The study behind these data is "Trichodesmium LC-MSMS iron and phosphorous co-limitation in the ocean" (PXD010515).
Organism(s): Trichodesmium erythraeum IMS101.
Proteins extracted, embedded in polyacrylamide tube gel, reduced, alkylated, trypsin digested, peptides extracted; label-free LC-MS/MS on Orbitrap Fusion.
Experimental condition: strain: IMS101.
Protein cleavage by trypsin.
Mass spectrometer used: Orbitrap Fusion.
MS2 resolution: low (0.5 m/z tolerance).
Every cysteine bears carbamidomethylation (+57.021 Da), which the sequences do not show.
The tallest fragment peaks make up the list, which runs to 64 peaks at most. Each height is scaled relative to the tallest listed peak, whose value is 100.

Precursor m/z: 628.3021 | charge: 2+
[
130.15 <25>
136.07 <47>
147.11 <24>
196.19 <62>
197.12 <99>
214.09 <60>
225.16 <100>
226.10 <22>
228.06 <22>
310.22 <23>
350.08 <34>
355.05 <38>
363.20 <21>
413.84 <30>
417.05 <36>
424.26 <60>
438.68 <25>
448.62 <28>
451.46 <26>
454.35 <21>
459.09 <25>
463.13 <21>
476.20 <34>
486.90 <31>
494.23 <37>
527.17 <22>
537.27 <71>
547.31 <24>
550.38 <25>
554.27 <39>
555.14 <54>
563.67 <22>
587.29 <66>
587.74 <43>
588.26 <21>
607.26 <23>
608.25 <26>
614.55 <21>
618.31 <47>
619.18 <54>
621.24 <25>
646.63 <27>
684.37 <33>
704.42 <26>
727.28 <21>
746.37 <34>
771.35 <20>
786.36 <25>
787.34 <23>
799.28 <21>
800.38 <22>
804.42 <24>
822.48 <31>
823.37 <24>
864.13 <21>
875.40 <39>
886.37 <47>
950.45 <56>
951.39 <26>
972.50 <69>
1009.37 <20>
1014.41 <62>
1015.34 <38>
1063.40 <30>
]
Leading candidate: QLGASDM[Oxidation]INYK
Assignment confidence: very strong, 99%
Mods: oxidation on M7
Molecular formula: C53H86N14O19S
Mass error: -1.4 ppm
Protein: Alcohol dehydrogenase, zinc-binding (Tery_0561, Q118R5)
Residues: 198-208
Protein's organism: Trichodesmium erythraeum
Fragment ions: y1-NH3 at 130.15, imm(Y) at 136.07, y1 at 147.11, a2 at 214.09, b2-NH3 at 225.16, y2 at 310.22, y3 at 424.26, y4 at 537.27, b6-H2O at 554.27, precursor-H2O^2 at 619.18, y5 at 684.37, y6 at 799.28, y7 at 886.37, y9 at 1014.41, y9 13C at 1015.34